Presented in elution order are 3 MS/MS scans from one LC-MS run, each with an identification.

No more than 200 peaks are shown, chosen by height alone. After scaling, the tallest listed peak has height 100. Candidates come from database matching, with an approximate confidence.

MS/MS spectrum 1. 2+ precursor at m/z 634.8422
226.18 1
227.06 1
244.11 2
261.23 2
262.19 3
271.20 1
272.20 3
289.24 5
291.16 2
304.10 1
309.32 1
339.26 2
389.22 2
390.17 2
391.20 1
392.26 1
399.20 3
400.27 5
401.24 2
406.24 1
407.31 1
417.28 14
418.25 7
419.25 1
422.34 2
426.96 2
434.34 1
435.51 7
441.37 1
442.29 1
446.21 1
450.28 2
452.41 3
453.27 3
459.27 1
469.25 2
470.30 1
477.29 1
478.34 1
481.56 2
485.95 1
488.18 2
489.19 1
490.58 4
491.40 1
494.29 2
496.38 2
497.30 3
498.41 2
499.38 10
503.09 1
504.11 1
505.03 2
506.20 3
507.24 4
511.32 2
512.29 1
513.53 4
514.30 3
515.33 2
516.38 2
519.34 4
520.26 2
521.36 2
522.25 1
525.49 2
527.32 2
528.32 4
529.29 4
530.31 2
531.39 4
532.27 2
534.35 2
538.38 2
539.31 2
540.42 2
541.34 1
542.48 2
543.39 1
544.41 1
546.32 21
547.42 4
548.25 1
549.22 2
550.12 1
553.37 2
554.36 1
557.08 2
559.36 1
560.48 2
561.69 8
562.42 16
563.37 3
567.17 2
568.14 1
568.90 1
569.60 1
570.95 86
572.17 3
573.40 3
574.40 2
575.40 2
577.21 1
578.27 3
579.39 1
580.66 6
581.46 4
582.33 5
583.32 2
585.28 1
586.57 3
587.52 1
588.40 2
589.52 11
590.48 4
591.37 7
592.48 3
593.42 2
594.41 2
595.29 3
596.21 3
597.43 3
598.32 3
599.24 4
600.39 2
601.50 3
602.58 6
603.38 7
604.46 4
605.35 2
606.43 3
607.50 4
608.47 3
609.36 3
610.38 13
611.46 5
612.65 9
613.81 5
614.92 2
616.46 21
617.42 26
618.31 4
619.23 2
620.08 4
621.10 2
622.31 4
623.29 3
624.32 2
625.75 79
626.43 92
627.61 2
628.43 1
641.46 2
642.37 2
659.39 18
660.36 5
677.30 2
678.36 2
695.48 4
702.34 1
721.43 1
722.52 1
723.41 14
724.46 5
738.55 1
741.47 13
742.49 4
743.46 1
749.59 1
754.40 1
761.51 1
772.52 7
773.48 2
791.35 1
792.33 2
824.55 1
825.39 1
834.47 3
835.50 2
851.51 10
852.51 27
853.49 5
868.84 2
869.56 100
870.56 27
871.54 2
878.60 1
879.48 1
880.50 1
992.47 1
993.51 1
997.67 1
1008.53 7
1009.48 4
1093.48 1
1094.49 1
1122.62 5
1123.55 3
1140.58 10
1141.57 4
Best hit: [-17.0265]-QC[+57.0215]KPLLERNK
Chance of being right: 99%
Fragment assignments: 417.28 (y3) | 497.30 (b4) | 499.38 (y8^2+) | 528.32 (y4-H2O) | 529.29 (y4-NH3) | 530.31 (y4-NH3 isotope) | 546.32 (y4) | 547.42 (y4 isotope) | 610.38 (b5) | 611.46 (b5 isotope) | 625.75 (precursor-H2O^2+) | 641.46 (y5-H2O) | 642.37 (y5-NH3) | 659.39 (y5) | 660.36 (y5 isotope) | 723.41 (b6) | 724.46 (b6 isotope) | 772.52 (y6) | 773.48 (y6 isotope) | 834.47 (b7-H2O) | 835.50 (b7-H2O isotope) | 851.51 (y7-H2O) | 852.51 (b7 or y7-NH3) | 869.56 (y7) | 870.56 (y7 isotope) | 1008.53 (b8) | 1009.48 (b8 isotope) | 1122.62 (b9) | 1123.55 (b9 isotope) | 1140.58 (y9-NH3) | 1141.57 (y9-NH3 isotope)

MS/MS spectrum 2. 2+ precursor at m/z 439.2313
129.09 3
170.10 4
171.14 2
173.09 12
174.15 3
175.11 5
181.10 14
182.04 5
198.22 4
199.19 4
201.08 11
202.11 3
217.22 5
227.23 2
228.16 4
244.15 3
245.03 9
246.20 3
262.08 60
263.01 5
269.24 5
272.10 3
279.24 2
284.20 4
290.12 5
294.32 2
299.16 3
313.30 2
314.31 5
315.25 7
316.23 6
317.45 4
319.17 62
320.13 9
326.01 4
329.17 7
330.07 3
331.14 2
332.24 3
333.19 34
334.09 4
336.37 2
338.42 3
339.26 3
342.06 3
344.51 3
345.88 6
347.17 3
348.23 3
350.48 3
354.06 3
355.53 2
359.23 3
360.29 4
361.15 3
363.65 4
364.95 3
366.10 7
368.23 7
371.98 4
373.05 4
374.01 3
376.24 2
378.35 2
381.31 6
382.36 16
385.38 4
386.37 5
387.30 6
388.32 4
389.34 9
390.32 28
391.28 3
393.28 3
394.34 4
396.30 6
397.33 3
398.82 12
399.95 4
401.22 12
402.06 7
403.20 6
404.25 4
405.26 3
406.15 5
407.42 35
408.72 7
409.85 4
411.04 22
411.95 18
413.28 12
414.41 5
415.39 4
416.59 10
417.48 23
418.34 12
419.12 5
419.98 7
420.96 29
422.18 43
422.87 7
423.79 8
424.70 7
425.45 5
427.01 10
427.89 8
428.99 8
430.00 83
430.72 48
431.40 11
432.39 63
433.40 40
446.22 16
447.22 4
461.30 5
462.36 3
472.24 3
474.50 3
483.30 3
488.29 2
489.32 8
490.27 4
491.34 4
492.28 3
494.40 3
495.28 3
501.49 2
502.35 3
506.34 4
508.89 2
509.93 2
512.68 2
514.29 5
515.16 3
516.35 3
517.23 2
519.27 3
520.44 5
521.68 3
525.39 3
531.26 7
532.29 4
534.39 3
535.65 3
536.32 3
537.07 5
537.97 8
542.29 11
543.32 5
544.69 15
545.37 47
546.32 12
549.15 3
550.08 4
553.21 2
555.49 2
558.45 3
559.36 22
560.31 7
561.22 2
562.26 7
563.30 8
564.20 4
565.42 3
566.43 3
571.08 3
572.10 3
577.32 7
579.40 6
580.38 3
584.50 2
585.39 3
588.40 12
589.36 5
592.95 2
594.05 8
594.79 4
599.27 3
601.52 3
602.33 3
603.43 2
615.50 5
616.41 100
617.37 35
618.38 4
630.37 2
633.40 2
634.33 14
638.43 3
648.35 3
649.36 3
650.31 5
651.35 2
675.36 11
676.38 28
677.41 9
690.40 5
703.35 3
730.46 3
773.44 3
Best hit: NM[+15.9949]ALLGSR
Chance of being right: 99%
Fragment assignments: 175.11 (y1) | 245.03 (b2-NH3) | 262.08 (b2 or y2) | 319.17 (y3) | 333.19 (b3) | 382.36 (y7^2+) | 430.00 (precursor-H2O^2+) | 432.39 (y4) | 446.22 (b4) | 447.22 (b4 isotope) | 542.29 (b5-NH3) | 543.32 (b5-NH3 isotope) | 545.37 (y5) | 546.32 (y5 isotope) | 559.36 (b5) | 560.31 (b5 isotope) | 616.41 (y6) | 617.37 (y6 isotope) | 675.36 (a7) | 703.35 (b7)

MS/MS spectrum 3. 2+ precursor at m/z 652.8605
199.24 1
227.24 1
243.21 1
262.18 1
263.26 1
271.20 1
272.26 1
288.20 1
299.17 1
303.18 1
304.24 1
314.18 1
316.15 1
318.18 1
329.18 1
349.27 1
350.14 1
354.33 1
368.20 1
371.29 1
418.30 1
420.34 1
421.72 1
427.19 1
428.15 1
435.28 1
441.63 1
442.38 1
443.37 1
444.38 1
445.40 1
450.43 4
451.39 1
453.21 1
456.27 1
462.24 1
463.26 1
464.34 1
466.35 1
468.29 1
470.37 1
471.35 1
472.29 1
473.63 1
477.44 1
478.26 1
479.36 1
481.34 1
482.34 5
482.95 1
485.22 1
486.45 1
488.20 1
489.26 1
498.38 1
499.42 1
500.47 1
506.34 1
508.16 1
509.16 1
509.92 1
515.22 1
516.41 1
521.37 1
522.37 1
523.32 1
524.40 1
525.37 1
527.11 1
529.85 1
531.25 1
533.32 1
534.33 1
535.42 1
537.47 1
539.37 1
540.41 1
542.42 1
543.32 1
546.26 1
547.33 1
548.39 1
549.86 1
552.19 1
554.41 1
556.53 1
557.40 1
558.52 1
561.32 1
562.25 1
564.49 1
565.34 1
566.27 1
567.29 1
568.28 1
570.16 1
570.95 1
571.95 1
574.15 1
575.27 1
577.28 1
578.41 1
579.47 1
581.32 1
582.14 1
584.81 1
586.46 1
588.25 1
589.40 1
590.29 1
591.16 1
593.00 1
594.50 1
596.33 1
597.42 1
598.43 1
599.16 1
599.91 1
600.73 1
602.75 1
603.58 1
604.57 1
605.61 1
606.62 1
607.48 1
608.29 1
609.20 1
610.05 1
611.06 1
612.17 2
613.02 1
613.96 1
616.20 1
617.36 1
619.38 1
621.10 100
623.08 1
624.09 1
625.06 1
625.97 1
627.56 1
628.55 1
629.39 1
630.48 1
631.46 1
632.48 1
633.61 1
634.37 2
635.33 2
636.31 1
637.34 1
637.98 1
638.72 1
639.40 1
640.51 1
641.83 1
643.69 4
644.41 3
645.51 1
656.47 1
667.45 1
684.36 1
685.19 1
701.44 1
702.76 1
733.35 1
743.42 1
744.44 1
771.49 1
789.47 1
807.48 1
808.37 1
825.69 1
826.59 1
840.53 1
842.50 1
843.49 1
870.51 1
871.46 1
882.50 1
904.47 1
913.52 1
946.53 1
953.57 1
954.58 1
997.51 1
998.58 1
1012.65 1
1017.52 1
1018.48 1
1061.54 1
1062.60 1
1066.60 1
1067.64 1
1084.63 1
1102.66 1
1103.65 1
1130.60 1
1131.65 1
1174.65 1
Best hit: ILDRWSVM[+15.9949]IR
Chance of being right: 85%
Fragment assignments: 482.34 (y7^2+) | 643.69 (precursor-H2O^2+)

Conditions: Synthetic tryptic peptides representing human proteins were made in pools of about 1,000 peptides and measured by LC-MS/MS. Runs differ by peptide pool and by fragmentation method (HCD, CID, ETD, EThCD), to build a spectral library for deep-learning spectrum prediction. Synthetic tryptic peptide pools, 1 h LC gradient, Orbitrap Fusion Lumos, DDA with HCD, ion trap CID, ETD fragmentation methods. Sample details: run type: standard; material: synthetic tryptic peptide pool. Fragmentation mode: CID. Expect fragment mass errors of up to 0.5 m/z. Sample: chemically synthesised peptides.